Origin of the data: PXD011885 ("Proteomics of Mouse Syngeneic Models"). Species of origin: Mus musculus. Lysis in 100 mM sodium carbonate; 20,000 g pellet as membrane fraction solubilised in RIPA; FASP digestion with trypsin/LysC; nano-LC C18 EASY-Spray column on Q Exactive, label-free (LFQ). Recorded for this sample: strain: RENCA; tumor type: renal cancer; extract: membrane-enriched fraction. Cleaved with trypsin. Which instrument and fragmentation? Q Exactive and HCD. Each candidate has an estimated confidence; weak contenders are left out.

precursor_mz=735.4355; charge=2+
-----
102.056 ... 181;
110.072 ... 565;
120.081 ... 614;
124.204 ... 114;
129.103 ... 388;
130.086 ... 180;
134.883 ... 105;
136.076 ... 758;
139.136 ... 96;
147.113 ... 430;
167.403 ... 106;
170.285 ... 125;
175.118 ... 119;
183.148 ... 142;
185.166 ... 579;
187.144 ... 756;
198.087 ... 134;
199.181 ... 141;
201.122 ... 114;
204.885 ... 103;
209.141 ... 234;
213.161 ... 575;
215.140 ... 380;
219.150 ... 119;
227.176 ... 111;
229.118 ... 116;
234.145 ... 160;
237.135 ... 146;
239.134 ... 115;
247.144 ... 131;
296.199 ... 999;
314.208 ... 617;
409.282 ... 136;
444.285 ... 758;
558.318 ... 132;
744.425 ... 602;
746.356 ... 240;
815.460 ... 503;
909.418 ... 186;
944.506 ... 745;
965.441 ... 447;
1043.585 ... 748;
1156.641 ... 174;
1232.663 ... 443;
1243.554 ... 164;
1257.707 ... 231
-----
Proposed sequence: VLTIVEASVNPISK
Reliability: 99%
Lower-ranked matches: nothing close
Modified residues: none
Molecular formula: C66H116N16O21
Calculated monoisotopic mass: 1468.8501 Da
Error: +4.3 ppm
Share of listed intensity explained: 61%
Bond coverage: 9 of 13
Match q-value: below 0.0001
Taxon: Mus musculus
Observed mass: 1468.856 Da
Stretches of unproven order: V1-L2, S8-N10, P11-I12
Fragment ions:
b3-H2O	296.199
y4	444.285
LT-CO internal	187.144
y10	1043.585
y9	944.506
b3	314.208
y7	744.425
a2	185.166
b2	213.161
y8	815.460
y1	147.113
y1-H2O	129.103
LT internal	215.140
y12	1257.707
imm(E)	102.056
y1-NH3	130.086
y2	234.145
b4-H2O	409.282
VE internal	229.118
IS internal	201.122